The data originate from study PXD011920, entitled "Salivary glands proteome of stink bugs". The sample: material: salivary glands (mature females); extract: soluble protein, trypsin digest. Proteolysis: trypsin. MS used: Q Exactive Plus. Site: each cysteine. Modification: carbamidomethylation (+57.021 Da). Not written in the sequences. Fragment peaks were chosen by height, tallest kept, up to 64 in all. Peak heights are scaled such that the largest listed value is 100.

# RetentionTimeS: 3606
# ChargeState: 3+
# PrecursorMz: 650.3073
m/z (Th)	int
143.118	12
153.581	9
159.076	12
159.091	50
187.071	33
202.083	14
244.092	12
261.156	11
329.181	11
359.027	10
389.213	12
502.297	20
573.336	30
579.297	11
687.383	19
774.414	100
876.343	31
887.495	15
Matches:
1) GEGLDSAMDWLSNALQNK, probability 0.99
Precursor error: +0.2 ppm
Bonds covered: 10 of 17
Observed mass: 1947.900 Da
Residues the ladder does not order: G1-E2, L4-D9, N17-K18
Assignments: a2 = 159.076, imm. W = 159.091, b2 = 187.071, SN internal = 202.083, b3 = 244.092, y2 = 261.156, y3 = 389.213, y4 = 502.297, y5 = 573.336, y6 = 687.383, y7 = 774.414, b9 = 876.343, y8 = 887.495